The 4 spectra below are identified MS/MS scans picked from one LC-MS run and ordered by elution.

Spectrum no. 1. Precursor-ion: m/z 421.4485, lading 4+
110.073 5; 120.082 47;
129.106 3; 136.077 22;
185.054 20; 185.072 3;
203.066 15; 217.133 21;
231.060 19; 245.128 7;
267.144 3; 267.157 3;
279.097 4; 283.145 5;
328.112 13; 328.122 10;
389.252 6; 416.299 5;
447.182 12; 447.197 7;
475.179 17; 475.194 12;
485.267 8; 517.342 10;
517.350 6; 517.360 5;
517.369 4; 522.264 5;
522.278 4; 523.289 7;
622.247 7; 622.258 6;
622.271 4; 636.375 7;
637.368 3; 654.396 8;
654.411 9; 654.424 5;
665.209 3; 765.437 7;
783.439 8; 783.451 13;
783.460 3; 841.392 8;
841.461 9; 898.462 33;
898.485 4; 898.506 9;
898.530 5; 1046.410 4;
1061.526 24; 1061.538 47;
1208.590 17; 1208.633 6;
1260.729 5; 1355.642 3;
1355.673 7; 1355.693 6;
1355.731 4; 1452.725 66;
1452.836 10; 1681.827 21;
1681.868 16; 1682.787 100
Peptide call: DDPFFYDEHTLRK
Certainty: 99%
Alternative assignments: none in contention
Cleavages seen: 9 of 12 | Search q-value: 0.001 | Protein match: FXYD domain-containing ion transport regulator 5 (FXYD5, Q96DB9) | Protein positions: 132-144 | Precursor neutral mass: 1681.765 Da | Residues whose order the peaks leave open: L11-K13
Peaks accounted for: [(416.299, "y3"), (517.342, "y4"), (654.411, "y5"), (783.451, "y6"), (898.485, "y7"), (1061.538, "y8"), (1208.590, "y9"), (1355.673, "y10"), (1452.725, "y11"), (231.060, "b2"), (328.112, "b3"), (475.179, "b4"), (622.247, "b5"), (636.375, "y5-H2O"), (637.368, "y5-NH3"), (765.437, "y6-H2O"), (522.264, "y8-H2O^2"), (203.066, "a2"), (447.182, "a4"), (1682.787, "precursor"), (217.133, "internal PF-CO"), (245.128, "internal PF"), (279.097, "internal YD"), (110.073, "immonium H"), (120.082, "immonium F"), (136.077, "immonium Y")]

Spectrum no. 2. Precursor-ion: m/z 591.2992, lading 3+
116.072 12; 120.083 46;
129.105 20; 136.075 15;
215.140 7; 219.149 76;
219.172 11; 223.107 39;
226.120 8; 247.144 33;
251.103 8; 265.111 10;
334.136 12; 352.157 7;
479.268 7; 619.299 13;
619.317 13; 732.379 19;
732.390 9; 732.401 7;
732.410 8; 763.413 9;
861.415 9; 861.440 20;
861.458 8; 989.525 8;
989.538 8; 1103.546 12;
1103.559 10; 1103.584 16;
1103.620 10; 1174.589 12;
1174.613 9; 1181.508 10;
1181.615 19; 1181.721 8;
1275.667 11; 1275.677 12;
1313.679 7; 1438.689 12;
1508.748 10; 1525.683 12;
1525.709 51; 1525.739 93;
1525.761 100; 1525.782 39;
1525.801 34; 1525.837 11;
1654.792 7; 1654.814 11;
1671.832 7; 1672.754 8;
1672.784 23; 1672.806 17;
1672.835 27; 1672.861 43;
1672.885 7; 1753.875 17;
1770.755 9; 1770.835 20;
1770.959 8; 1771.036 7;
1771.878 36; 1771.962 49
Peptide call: VFSYTANKEIRTDDL
Certainty: 99%
Alternative assignments: none in contention
Cleavages seen: 11 of 14 | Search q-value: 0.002 | Protein match: Polypeptide N-acetylgalactosaminyltransferase 1 (GALNT1, Q10472) | Protein positions: 467-481 | Precursor neutral mass: 1770.876 Da | Residues whose order the peaks leave open: R11-D13, D14-L15
Peaks accounted for: [(619.299, "y5"), (732.390, "y6"), (861.440, "y7"), (989.525, "y8"), (1103.559, "y9"), (1174.613, "y10"), (1275.667, "y11"), (1438.689, "y12"), (1525.739, "y13"), (1672.806, "y14"), (247.144, "b2"), (1525.761, "b13"), (763.413, "b13^2"), (1654.814, "y14-H2O"), (1508.748, "b13-NH3"), (219.149, "a2"), (1771.878, "precursor"), (223.107, "internal SY-CO"), (251.103, "internal SY"), (120.083, "immonium F"), (136.075, "immonium Y")]

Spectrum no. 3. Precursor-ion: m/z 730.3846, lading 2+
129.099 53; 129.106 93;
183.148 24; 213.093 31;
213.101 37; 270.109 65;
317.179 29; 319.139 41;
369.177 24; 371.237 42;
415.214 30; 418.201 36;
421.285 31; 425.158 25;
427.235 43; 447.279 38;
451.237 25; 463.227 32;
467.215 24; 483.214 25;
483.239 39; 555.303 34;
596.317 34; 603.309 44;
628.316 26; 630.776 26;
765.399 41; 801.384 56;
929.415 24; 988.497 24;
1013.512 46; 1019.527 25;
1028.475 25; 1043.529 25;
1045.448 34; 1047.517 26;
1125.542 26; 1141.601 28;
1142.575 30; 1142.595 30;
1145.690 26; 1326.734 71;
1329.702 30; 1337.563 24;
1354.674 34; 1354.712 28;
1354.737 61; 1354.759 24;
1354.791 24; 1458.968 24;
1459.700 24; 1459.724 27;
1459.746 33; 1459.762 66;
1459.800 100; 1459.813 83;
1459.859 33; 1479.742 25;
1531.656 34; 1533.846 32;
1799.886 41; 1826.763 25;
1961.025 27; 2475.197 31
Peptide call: LPGDNVGFNVKNVS
Certainty: 90%
Alternative assignments: none in contention
Cleavages seen: 5 of 13 | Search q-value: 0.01 | Precursor neutral mass: 1458.755 Da | Residues whose order the peaks leave open: L1-V6, G7-V10
Peaks accounted for: [(596.317, "b6"), (1013.512, "b10"), (1141.601, "b11"), (628.316, "b12^2"), (1354.712, "b13"), (183.148, "a2"), (1326.734, "a13"), (1459.762, "precursor"), (1142.595, "b11+i")]

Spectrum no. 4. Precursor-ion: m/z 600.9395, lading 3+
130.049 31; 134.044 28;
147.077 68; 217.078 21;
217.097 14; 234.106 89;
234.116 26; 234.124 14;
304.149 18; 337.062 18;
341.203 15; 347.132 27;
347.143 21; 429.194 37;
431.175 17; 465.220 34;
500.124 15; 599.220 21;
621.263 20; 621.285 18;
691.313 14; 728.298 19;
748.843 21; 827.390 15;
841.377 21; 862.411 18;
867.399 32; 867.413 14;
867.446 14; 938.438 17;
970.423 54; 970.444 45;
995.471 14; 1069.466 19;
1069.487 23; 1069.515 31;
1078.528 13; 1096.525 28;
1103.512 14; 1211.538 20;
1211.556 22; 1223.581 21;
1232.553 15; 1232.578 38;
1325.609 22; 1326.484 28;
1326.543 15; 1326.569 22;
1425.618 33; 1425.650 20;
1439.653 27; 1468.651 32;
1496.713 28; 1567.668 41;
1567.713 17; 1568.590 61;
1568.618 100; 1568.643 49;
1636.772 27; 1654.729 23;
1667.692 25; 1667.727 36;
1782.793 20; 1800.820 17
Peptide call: VDDTQFVRFDSDAASQ
Certainty: 90%
Alternative assignments: none in contention
Cleavages seen: 6 of 15 | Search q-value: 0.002 | Protein match: HLA class I histocompatibility antigen, A alpha chain (HLA-A, P04439) | Protein positions: 52-67 | Precursor neutral mass: 1799.797 Da | Residues whose order the peaks leave open: V1-T4, Q5-D10, S11-D12
Peaks accounted for: [(147.077, "y1"), (234.106, "y2"), (431.175, "b4"), (1223.581, "b10"), (1425.618, "b12"), (1496.713, "b13"), (748.843, "b13^2"), (1567.713, "b14"), (1654.729, "b15"), (130.049, "y1-NH3"), (217.078, "y2-NH3"), (1568.643, "y14-H2O"), (1636.772, "b15-H2O"), (1800.820, "precursor")]

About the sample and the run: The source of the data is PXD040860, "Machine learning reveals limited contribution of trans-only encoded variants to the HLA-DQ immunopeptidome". The sample was sourced from Homo sapiens. Sample details: run type: fraction series; strain: IHW09072; material: HLA-homozygous B lymphoblastoid cells; medium: RPMI with 15% fetal bovine serum and sodium pyruvate; extract: HLA-DQ-bound peptides (SPVL3 antibody affinity eluate); fraction: RP-HPLC fraction 20. No protease step here; the peptides were measured undigested. The peptides were measured on TripleTOF 5600.